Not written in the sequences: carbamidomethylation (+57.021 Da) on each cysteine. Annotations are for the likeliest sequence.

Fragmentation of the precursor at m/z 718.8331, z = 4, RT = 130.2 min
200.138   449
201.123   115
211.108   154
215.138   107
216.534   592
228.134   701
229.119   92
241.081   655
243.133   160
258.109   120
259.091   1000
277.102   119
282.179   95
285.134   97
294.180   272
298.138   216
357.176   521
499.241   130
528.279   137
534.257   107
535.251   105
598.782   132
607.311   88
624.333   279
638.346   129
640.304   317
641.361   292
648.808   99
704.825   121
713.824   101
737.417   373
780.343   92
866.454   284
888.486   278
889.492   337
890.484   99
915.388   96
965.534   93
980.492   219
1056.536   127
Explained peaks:
200.138 a2
211.108 b2-NH3
228.134 b2
259.091 y2-H2O
277.102 y2
282.179 PLA internal
357.176 b3
624.333 PLAVNE internal
638.346 b6
737.417 b7
980.492 b9
Best candidate: NLEPLAVNEIEVIEDSEEQEDTVEE
Probability: 0.90
Mods: none | Calculated mass: 2871.3033 Da | Precursor mass error: -0.0 ppm | Explained intensity: 43% | Backbone bonds with an ion: 6 of 24 | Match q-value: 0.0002 | Observed mass: 2871.303 Da | Order not shown by the fragments: N1-L2, P4-A6, N8-E9, I10-V23

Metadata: The sample was taken from Streptococcus mutans serotype C. Recorded for this sample: material: cytoplasmic membrane; medium: Terleckyj defined medium; genotype: srtA deletion. Digest: trypsin. The experiment used Q Exactive HF as its mass spectrometer.